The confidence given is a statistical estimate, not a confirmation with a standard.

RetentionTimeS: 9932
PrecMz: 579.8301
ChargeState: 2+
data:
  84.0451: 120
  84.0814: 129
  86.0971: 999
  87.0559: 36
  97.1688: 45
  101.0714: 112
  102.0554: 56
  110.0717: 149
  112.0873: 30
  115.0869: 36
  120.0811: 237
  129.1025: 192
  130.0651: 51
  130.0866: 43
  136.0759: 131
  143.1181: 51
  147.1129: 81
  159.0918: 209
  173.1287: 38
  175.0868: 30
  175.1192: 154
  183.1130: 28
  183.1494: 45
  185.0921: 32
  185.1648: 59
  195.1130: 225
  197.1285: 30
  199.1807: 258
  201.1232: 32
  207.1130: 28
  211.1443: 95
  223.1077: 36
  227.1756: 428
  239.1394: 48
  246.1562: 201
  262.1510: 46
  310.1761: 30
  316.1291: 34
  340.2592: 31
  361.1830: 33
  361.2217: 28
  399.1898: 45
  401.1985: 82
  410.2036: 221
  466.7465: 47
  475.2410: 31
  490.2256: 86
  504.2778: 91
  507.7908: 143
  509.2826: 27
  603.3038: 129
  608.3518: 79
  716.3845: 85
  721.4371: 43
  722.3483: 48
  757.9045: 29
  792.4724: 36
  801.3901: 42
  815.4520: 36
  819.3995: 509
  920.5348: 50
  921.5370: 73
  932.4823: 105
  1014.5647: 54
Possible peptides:
  LLLPW(+31.99)LESR | fairly confident, 90%
Mods: dioxidation on W5; Elemental formula: C54H87N13O15; Monoisotopic mass: 1157.6445 Da; Mass error: +1.0 ppm; From protein: Clathrin heavy chain (Chc, P29742); Residues: 858-866; Stretches of unproven order: L6-E7
Identified fragments:
86.0971 L/I immonium
819.3995 y6
227.1756 b2
199.1807 a2
410.2036 y6++
159.0918 W immonium
175.1192 y1
84.0451 E-H2O immonium
932.4823 y7
211.1443 internal LP
504.2778 y4
401.1985 y6-H2O++
102.0554 E immonium
722.3483 y5
466.7465 y7++
262.1510 y2
183.1494 internal LP-CO
801.3901 y6-H2O
316.1291 internal PW(+31.99)
340.2592 b3
112.0873 R-NH3 immonium

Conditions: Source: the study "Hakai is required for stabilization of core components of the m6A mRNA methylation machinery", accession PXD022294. organism=Drosophila melanogaster. Experimental condition: strain: S2R+; material: cells; genotype: control knockdown (lacZ dsRNA). The protease used was trypsin. Fragment spectra were generated by HCD and measured on Q Exactive Plus.